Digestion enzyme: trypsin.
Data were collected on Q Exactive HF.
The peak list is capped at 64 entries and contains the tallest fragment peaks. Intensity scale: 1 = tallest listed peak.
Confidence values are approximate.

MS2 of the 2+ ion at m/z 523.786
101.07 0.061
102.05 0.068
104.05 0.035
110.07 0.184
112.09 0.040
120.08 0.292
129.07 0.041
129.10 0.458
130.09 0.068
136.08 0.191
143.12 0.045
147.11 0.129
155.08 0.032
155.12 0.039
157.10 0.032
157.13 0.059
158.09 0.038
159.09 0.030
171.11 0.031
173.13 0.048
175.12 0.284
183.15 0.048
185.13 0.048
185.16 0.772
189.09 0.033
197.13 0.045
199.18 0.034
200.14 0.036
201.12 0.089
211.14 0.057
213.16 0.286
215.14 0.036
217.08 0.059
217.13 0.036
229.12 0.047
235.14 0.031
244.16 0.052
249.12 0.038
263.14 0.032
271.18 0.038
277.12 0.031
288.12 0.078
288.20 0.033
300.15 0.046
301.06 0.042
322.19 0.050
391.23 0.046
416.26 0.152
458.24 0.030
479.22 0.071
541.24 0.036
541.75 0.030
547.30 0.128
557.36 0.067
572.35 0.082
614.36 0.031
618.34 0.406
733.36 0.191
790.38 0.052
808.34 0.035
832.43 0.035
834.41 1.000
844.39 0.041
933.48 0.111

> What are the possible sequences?
* IVTDAMGALR	99%

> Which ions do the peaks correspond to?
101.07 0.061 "int GA-CO"
102.05 0.068 "?"
104.05 0.035 "imm(M)"
110.07 0.184 "?"
112.09 0.040 "imm(R-NH3)"
120.08 0.292 "?"
129.07 0.041 "int GA"
129.10 0.458 "?"
130.09 0.068 "?"
136.08 0.191 "?"
143.12 0.045 "?"
147.11 0.129 "?"
155.08 0.032 "?"
155.12 0.039 "?"
157.10 0.032 "?"
157.13 0.059 "int AL-CO"
158.09 0.038 "y1-NH3"
159.09 0.030 "?"
171.11 0.031 "?"
173.13 0.048 "int VT-CO"
175.12 0.284 "y1"
183.15 0.048 "?"
185.13 0.048 "int AL"
185.16 0.772 "a2"
189.09 0.033 "int TD-CO"
197.13 0.045 "?"
199.18 0.034 "?"
200.14 0.036 "?"
201.12 0.089 "int VT"
211.14 0.057 "?"
213.16 0.286 "b2"
215.14 0.036 "?"
217.08 0.059 "int TD"
217.13 0.036 "?"
229.12 0.047 "?"
235.14 0.031 "?"
244.16 0.052 "?"
249.12 0.038 "?"
263.14 0.032 "?"
271.18 0.038 "y2-NH3"
277.12 0.031 "?"
288.12 0.078 "int TDA"
288.20 0.033 "y2"
300.15 0.046 "?"
301.06 0.042 "?"
322.19 0.050 "?"
391.23 0.046 "?"
416.26 0.152 "y4"
458.24 0.030 "y9-H2O 2+"
479.22 0.071 "?"
541.24 0.036 "?"
541.75 0.030 "?"
547.30 0.128 "y5"
557.36 0.067 "?"
572.35 0.082 "?"
614.36 0.031 "?"
618.34 0.406 "y6"
733.36 0.191 "y7"
790.38 0.052 "?"
808.34 0.035 "?"
832.43 0.035 "?"
834.41 1.000 "y8"
844.39 0.041 "?"
933.48 0.111 "y9"

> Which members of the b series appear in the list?
b2.

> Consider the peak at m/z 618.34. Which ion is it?
It is y6 at m/z 618.34: the last 6 residues (AMGALR), charge 1+.